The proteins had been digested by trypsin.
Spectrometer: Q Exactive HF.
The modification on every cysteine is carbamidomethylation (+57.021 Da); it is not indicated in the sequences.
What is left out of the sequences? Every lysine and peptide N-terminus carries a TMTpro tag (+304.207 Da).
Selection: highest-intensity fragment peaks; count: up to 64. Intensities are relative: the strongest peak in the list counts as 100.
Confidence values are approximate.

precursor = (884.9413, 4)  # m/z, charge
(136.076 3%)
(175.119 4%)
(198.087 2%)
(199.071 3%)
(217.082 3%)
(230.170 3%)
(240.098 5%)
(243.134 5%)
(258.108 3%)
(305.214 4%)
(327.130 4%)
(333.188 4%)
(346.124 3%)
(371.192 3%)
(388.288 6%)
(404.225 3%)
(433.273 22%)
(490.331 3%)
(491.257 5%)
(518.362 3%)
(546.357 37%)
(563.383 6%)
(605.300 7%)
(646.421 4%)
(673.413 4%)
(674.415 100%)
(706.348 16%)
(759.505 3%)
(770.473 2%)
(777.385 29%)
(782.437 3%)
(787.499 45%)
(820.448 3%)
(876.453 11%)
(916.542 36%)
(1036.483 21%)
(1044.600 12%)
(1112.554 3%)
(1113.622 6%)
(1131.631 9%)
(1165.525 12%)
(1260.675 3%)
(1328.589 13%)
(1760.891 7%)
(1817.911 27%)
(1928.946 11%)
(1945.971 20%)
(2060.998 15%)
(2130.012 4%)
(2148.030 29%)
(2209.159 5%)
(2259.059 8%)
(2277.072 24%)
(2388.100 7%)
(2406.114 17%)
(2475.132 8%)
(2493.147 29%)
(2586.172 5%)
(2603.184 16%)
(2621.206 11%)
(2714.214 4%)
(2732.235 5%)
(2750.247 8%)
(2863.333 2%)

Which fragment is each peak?
y1 at 175.12 | y3 at 333.19 | y4 at 404.23 | y5 at 491.26 | y6 at 605.30 | y7 at 706.35 | y8 at 777.39 | y9 at 876.45 | y10 at 1036.48 | y11 at 1165.53 | y12 at 1328.59 | y13 at 1760.89 | y14 at 1817.91 | y15 at 1945.97 | y16 at 2061.00 | y17 at 2148.03 | y18 at 2277.07 | y19 at 2406.11 | y20 at 2493.15 | y21 at 2621.21 | y22 at 2750.25 | y23 at 2863.33 | b2 at 433.27 | b3 at 546.36 | b4 at 674.42 | b5 at 787.50 | b6 at 916.54 | b7 at 1044.60 | b8 at 1131.63 | b9 at 1260.68 | b15 at 2209.16 | y15-NH3 at 1928.95 | y17-H2O at 2130.01 | y18-H2O at 2259.06 | y19-H2O at 2388.10 | y20-H2O at 2475.13 | y21-H2O at 2603.18 | y22-H2O at 2732.24 | b5-NH3 at 770.47 | b8-H2O at 1113.62 | a3 at 518.36 | a4 at 646.42 | a5 at 759.51 | SE-H2O internal at 199.07 | SE internal at 217.08 | EQ-H2O internal at 240.10 | IE internal at 243.13 | EQ internal at 258.11 | SEE internal at 346.12 | QIE internal at 371.19 | GK internal at 490.33 | GKYE internal at 782.44 | imm. Y at 136.08 | tag ion at 305.21

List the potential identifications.
1. GALQIEQSEESDQGKYECVATNSAGTR, confident, 99%

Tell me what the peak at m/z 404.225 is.
At m/z 404.225 the ion is y4, which denotes the last 4 residues (AGTR), charge 1+.

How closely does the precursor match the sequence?
m/z (calc) = 884.9409; error = +0.4 ppm.